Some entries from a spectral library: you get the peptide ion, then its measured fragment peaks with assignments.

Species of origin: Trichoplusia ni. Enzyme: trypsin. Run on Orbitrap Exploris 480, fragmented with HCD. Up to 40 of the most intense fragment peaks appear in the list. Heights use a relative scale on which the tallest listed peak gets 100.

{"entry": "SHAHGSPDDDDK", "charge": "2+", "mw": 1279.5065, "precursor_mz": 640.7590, "ms2": {"122.2682": 15, "129.1033": [25, "y1-H2O"], "130.0875": [23, "y1-NH3"], "142.2429": 15, "208.0730": 24, "209.1049": [26, "internal-HA"], "225.0994": [100, "b2"], "227.6155": 15, "262.1418": [48, "y2"], "296.1378": [68, "b3"], "353.1597": [18, "internal-AHGS"], "377.1712": [22, "y3"], "433.1983": [16, "b4"], "492.1969": [33, "y4"], "519.7733": 17, "522.5674": 15, "565.4240": 15, "584.6831": 15, "704.2802": [52, "y6"], "724.0783": 16, "791.3089": [21, "y7"], "839.5804": 17, "848.3361": [55, "y8"], "985.3884": [37, "y9"], "1056.4255": [25, "y10"]}}
How sure: almost certain, 99%

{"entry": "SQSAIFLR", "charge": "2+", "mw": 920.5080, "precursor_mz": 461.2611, "ms2": {"120.0815": [18, "F immonium"], "129.1031": 54, "130.0872": 36, "136.0766": 46, "147.1139": 40, "175.1207": [13, "y1"], "181.0624": 15, "183.1146": 7, "199.0730": [16, "b2-NH3"], "201.1252": 17, "216.0990": [30, "b2"], "218.1515": 35, "225.0997": 12, "235.1101": 6, "236.0690": 7, "253.0949": 26, "261.1615": 6, "266.1635": 7, "267.1177": 13, "272.1622": [7, "internal-SAI"], "285.1211": [6, "b3-H2O"], "295.1135": 5, "307.1782": 7, "360.1596": 5, "366.1784": 5, "381.2162": 26, "418.2470": [8, "y3-NH3"], "435.2736": [27, "y3"], "512.2572": 14, "528.2592": 8, "548.3604": [18, "y4"], "591.3445": 6, "619.3988": [20, "y5"], "625.3387": 12, "643.2896": 6, "706.4296": [100, "y6"], "756.3729": 7, "817.4575": [19, "y7-NH3"], "869.4477": 5, "887.4346": 16}}
How sure: almost certain, 99%